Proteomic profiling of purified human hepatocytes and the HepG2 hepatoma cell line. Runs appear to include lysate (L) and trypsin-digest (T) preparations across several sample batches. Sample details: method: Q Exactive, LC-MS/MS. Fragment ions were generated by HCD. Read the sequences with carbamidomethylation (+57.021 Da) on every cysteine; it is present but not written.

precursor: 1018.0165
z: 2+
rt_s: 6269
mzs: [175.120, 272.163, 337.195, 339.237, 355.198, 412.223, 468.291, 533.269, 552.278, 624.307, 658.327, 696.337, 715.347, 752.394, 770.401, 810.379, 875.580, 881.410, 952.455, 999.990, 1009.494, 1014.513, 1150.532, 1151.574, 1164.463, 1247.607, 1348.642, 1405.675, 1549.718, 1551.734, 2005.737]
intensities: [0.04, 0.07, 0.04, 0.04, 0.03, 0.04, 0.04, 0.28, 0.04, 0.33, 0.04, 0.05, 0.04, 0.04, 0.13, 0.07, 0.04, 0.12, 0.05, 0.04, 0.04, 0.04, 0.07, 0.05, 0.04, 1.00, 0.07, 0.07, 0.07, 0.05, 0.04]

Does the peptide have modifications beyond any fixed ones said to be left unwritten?
Nope.

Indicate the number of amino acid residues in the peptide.
21 residues.

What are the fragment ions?
1247.607 is y12, 624.307 is y12²⁺, 533.269 is y5, 770.401 is b9-H2O, 881.410 is y8, 810.379 is y7, 1348.642 is y13, 1549.718 is y16, 1405.675 is y14, 272.163 is b3, 696.337 is y6, 952.455 is y9, 175.120 is y1, 552.278 is internal PPTAAN, 1009.494 is precursor-NH3²⁺

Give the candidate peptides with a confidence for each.
ALSLTGSGTPPTAANYPSSSR 99%

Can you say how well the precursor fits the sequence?
The error is +8.2 ppm relative to the theoretical m/z of 1018.0082.

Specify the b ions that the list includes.
b3.